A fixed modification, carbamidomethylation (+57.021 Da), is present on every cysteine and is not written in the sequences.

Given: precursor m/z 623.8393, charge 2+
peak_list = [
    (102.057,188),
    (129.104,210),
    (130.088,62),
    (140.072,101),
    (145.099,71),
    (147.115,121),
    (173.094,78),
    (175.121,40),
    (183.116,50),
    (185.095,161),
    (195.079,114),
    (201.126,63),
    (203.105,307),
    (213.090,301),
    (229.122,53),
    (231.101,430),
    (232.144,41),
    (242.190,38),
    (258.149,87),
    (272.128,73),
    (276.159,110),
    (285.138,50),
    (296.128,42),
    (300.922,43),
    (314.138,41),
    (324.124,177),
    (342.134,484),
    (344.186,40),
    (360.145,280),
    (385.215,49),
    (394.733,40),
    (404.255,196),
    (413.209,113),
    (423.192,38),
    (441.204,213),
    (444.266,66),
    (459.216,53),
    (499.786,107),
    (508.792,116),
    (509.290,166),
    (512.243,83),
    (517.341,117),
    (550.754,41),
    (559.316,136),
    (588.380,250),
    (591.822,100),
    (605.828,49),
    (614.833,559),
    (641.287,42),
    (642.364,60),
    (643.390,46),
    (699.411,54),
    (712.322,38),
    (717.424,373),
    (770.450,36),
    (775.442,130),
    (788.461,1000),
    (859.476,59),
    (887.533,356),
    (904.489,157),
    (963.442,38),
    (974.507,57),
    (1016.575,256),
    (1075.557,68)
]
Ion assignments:
m/z 147.115: y1
m/z 276.159: y2
m/z 404.255: y3
m/z 517.341: y4
m/z 588.380: y5
m/z 717.424: y6
m/z 788.461: y7
m/z 394.733: y7^2
m/z 887.533: y8
m/z 444.266: y8^2
m/z 1016.575: y9
m/z 508.792: y9^2
m/z 559.316: y10^2
m/z 231.101: b2
m/z 360.145: b3
m/z 459.216: b4
m/z 129.104: y1-18
m/z 130.088: y1-17
m/z 258.149: y2-18
m/z 699.411: y6-18
m/z 770.450: y7-18
m/z 499.786: y9-18^2
m/z 213.090: b2-18
m/z 342.134: b3-18
m/z 441.204: b4-18
m/z 512.243: b5-18
m/z 641.287: b6-18
m/z 712.322: b7-18
m/z 102.057: a1
m/z 203.105: a2
m/z 614.833: precursor-18^2
m/z 201.126: EV-28 internal
m/z 229.122: EV internal
m/z 242.190: LK internal
m/z 272.128: AEA internal
m/z 385.215: AEAL internal
Peptide: ETEVAEALKEK
Estimated confidence: firm
PTMs: none
Chemical formula: C53H91N13O21
Theoretical neutral mass: 1245.6452 Da
Precursor mass error: +15.1 ppm
Explained intensity: 76%
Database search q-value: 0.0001
Neutral mass: 1245.664 Da

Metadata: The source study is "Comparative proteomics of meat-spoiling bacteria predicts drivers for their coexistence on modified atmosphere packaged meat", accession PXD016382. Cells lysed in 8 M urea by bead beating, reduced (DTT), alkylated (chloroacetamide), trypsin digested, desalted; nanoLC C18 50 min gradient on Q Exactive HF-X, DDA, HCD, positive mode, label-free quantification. Conditions of this sample: material: bacterial cells; medium: meat simulation medium; time: exponential growth phase. Proteolysis was carried out with trypsin. Fragmentation was carried out by HCD, with Q Exactive HF-X as the instrument.